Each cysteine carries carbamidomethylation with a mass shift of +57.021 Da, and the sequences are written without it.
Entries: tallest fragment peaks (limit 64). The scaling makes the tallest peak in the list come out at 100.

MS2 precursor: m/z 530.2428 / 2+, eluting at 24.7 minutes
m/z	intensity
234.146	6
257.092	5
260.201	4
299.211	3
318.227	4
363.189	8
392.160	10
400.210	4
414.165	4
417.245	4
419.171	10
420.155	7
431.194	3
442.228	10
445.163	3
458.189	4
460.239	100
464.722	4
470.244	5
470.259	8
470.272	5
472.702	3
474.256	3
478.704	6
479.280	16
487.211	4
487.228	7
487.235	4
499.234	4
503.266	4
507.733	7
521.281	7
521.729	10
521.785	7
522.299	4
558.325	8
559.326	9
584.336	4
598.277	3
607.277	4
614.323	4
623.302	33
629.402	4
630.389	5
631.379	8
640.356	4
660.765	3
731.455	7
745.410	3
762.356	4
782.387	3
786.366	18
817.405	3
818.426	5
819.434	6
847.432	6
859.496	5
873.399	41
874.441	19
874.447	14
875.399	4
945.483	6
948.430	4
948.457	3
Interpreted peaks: y4 460.239 | y7 873.399 | y5 623.302 | y6 786.366 | precursor-NH3²⁺ 521.729 | b3-H2O 419.171 | y4-H2O 442.228 | y3 363.189 | y2 234.146 | internal SYY 414.165
Peptide call: WSYYPESK
Chance of being right: 0.99
Modifications: none | Molecular formula: C51H66N10O15 | Calculated monoisotopic mass: 1058.4709 Da | Intensity explained: 45% | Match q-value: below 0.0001 | Measured neutral mass: 1058.471 Da

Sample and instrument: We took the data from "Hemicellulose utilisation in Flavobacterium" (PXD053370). Organism(s): Flavobacterium sp. F52. Sample conditions: material: whole cells; medium: minimal A medium with glucose. The sample was digested using trypsin. Data were collected on Orbitrap Fusion.